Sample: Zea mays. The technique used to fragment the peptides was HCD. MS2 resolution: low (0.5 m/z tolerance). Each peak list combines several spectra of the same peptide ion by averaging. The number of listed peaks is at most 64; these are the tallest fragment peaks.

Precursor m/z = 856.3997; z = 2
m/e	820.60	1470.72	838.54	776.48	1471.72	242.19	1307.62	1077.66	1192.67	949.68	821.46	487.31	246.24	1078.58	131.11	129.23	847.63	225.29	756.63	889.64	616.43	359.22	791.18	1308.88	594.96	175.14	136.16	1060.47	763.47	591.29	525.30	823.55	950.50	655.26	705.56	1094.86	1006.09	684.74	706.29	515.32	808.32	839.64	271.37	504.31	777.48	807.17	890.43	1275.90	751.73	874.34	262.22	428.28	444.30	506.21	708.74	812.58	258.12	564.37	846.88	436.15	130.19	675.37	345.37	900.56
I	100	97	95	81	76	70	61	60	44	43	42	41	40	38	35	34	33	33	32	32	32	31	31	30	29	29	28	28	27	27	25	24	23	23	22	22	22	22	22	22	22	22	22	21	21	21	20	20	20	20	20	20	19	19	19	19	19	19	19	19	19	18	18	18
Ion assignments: 136.16 imm Y | 175.14 y1 | 225.29 b2-NH3 | 242.19 b2 | 246.24 y2 | 359.22 y3 | 487.31 y4 | 616.43 y5 | 763.47 y6 or b6 | 820.60 y7 | 821.46 y7 isotope | 847.63 precursor-H2O^2+ | 874.34 b7-H2O | 949.68 y8 | 950.50 y8 isotope | 1077.66 y9 | 1078.58 y9 isotope | 1192.67 y10 | 1307.62 y11 | 1470.72 y12 | 1471.72 y12 isotope
Match: IQYDDQEGFEQIAR - 0.99
Bond coverage: 11 of 13 | Order taken from the database: I1-Q2, G8-F9